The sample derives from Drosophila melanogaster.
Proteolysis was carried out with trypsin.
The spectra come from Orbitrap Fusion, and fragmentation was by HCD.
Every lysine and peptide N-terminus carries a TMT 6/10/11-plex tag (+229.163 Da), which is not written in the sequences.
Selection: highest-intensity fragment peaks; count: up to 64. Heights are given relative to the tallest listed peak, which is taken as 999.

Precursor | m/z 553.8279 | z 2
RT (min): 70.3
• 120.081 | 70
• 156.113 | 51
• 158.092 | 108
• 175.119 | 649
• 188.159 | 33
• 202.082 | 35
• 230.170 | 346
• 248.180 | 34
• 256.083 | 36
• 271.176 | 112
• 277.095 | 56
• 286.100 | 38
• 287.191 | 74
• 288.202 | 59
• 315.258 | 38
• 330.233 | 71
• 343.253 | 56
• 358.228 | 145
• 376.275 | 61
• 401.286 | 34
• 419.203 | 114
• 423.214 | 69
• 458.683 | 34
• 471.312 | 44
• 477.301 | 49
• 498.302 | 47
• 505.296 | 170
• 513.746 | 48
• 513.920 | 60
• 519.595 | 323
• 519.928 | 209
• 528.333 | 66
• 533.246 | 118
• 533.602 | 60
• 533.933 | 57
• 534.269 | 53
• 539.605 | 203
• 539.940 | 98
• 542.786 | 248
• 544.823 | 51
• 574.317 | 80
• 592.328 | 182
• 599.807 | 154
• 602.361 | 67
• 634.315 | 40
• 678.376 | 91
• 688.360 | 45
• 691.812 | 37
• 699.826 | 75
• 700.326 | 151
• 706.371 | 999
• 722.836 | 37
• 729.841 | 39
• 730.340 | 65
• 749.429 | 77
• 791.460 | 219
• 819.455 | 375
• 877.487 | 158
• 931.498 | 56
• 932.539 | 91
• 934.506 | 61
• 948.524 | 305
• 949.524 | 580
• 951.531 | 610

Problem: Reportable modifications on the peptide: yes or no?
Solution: No, there is none to report.

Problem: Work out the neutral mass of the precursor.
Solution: Neutral mass: 1105.641 Da; formula: (m/z − 1.00728) × 2.

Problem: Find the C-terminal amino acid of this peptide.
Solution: Arginine, written R.

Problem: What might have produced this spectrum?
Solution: GAFSNILR (prob. 0.99)

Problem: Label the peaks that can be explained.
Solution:
m/z 706.37: b5
m/z 175.12: y1
m/z 819.46: b6
m/z 230.17: intact tag
m/z 791.46: a6
m/z 592.33: b4
m/z 505.30: b3
m/z 358.23: b2
m/z 271.18: y2-NH3
m/z 158.09: y1-NH3
m/z 678.38: a5
m/z 932.54: b7
m/z 574.32: b4-H2O
m/z 749.43: y6
m/z 287.19: b1
m/z 330.23: a2
m/z 120.08: F immonium
m/z 602.36: y5
m/z 288.20: y2
m/z 544.82: precursor-H2O 2+
m/z 477.30: a3
m/z 498.30: y4-NH3
m/z 688.36: b5-H2O
m/z 202.08: internal SN
m/z 401.29: y3

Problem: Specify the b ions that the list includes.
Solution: b1, b2, b3, b4, b5, b6 and b7.

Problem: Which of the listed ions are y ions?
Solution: y1, y2, y3, y5 and y6.

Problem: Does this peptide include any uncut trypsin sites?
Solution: Zero missed sites.